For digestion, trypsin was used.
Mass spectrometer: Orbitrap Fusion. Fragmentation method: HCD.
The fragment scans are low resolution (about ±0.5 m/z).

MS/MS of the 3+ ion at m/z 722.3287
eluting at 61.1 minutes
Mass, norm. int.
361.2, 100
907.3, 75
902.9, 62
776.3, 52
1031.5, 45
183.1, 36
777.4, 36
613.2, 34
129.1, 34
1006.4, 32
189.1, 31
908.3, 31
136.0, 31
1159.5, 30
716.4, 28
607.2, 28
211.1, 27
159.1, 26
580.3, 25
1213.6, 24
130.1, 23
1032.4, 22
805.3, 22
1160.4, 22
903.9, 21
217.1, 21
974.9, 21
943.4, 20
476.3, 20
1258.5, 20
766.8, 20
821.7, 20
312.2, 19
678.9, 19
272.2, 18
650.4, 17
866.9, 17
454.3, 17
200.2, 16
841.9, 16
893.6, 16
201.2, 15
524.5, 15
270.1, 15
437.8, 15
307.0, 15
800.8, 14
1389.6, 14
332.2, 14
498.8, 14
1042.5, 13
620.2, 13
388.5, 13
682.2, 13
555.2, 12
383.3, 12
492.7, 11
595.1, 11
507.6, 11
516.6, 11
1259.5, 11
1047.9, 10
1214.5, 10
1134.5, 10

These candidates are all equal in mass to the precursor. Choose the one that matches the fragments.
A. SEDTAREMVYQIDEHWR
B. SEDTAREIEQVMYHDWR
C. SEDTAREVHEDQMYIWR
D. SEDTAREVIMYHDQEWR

Answer B: SEDTAREIEQVMYHDWR. b and y ions that find a matching peak: 7 for A, 21 for B, 6 for C and 7 for D.

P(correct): 0.99
Assignments: y2 at 361.2, y3 at 476.3, y4 at 613.2, y5 at 776.3, y6 at 907.3, y6++ at 454.3, y7 at 1006.4, y8 at 1134.5, y13++ at 866.9, y15++ at 974.9, y15+++ at 650.4, b2 at 217.1, b3 at 332.2, b9 at 1031.5, b9++ at 516.6, b10 at 1159.5, b10++ at 580.3, b11 at 1258.5, b12 at 1389.6, b15++ at 902.9, a2 at 189.1, precursor-H2O+++ at 716.4, Imm-Y at 136.0, Imm-W at 159.1, y6 13C at 908.3, b9 13C at 1032.4, b10 13C at 1160.4, b11 13C at 1259.5